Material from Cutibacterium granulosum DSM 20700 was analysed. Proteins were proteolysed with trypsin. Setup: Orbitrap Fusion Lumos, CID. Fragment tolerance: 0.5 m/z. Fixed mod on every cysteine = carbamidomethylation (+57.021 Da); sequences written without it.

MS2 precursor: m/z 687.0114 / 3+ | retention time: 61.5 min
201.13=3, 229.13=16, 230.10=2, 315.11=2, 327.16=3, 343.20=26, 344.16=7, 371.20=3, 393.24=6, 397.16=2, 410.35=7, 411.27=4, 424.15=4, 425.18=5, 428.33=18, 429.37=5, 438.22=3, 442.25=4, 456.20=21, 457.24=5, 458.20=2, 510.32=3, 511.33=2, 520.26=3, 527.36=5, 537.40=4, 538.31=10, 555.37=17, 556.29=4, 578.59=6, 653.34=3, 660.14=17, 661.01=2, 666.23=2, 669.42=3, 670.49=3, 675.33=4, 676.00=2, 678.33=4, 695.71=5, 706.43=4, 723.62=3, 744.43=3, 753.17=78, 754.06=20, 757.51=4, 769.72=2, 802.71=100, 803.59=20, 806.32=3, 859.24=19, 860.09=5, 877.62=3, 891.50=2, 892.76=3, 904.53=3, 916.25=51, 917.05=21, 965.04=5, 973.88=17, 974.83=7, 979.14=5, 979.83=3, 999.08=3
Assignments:
- y11^2, 660.14
- y13^2 +DA, 753.17
- y14^2 +V, 802.71
- y15^2 +L, 859.24
- y16^2 +N, 916.25
- y17^2 +D, 973.88
- b2 +ID, 229.13
- b3 +N, 343.20
- b4 +L, 456.20
- b5 +V, 555.37
- b5-NH3, 538.31
- b6-NH3, 653.34
- a2, 201.13
- a4, 428.33
- b4 13C, 457.24
- b5 13C, 556.29
Match: IDNLVDAYSFDEVGAFRK
Confidence: confident, 99%
PTMs: none
Formula: C93H139N23O30
Calculated monoisotopic mass: 2058.0058 Da
Precursor mass error: +3.2 ppm
Matched intensity: 64%
Backbone bonds with an ion: 6 of 17
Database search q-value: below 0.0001
From protein: Methylmalonyl-CoA carboxyltransferase (H641_04588, U1EZ43)
Taxon: Cutibacterium granulosum
Neutral mass: 2058.012 Da
Stretches of unproven order: D6-A7, Y8-K18